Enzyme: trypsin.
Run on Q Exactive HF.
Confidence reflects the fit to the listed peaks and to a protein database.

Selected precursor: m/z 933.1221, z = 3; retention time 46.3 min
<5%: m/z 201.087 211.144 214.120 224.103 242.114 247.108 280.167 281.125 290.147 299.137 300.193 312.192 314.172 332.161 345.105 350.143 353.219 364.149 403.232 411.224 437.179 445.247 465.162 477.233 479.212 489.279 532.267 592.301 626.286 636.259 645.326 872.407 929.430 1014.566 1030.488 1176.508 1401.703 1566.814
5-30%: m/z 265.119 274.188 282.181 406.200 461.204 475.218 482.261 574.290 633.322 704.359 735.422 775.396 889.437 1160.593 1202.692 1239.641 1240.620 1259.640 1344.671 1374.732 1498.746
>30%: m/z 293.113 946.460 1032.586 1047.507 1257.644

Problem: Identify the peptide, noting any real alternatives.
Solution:
1. YEISVIAEYSSGPGSPLTGNAATEEVR: confident, 99%

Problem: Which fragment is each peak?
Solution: PL internal (211.144); SGP-H2O internal (224.103); SGP internal (242.114); a(2) (265.119); y(2) (274.188); ISV-H2O internal (282.181); b(2) (293.113); SGPG internal (299.137); ISV internal (300.193); PLT internal (312.192); IAE internal (314.172); y(3) (403.232); b(3) (406.200); b(4)-H2O (475.218); IAEY internal (477.233); b(5)-H2O (574.290); b(5) (592.301); y(5) (633.322); y(6) (704.359); y(7) (775.396); y(8)-NH3 (872.407); y(8) (889.437); y(9)-NH3 (929.430); y(9) (946.460); y(10)-NH3 (1030.488); y(10) (1047.507); y(11) (1160.593); y(12)-H2O (1239.641); y(12)-NH3 (1240.620); y(12) (1257.644); y(13) (1344.671); y(14) (1401.703); y(15) (1498.746)
Looks chimeric with: AEYEGDGIPTVFVSVAGR, 2+, precursor 933.96. Ions: b(2) (201.087); b(3) (364.149); y(5) (489.279); y(10) (1032.586); y(12) (1202.692); y(14) (1374.732)